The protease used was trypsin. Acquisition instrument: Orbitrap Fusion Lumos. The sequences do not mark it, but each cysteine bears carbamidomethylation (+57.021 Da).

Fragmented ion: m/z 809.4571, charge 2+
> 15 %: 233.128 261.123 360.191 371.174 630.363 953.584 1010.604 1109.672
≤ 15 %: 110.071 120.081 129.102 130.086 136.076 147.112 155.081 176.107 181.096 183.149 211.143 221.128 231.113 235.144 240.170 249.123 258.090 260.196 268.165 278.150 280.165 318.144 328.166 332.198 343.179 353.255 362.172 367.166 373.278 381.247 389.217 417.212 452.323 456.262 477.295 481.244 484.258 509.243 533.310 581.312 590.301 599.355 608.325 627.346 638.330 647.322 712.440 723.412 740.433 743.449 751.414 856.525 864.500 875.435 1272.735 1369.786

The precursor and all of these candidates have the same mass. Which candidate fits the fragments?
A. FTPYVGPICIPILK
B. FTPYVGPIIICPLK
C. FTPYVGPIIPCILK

Candidate C.

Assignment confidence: firm
Fragment ions: 147.112 [y1] | 260.196 [y2] | 373.278 [y3] | 533.310 [y4] | 630.363 [y5] | 743.449 [y6] | 856.525 [y7] | 953.584 [y8] | 477.295 [y8++] | 1010.604 [y9] | 1109.672 [y10] | 1272.735 [y11] | 1369.786 [y12] | 249.123 [b2] | 509.243 [b4] | 129.102 [y1-H2O] | 130.086 [y1-NH3] | 231.113 [b2-H2O] | 328.166 [b3-H2O] | 590.301 [b5-H2O] | 647.322 [b6-H2O] | 221.128 [a2] | 481.244 [a4] | 155.081 [internal GP] | 183.149 [internal PI-CO] | 211.143 [internal PI] | 233.128 [internal PY-CO] | 258.090 [internal PC] | 261.123 [internal PY] | 268.165 [internal GPI] | 360.191 [internal PYV] | 362.172 [internal TPY] | 371.174 [internal IPC] | 381.247 [internal GPII] | 417.212 [internal PYVG] | 484.258 [internal IIPC] | 581.312 [internal PIIPC] | 627.346 [internal PYVGPI] | 120.081 [imm(F)] | 136.076 [imm(Y)]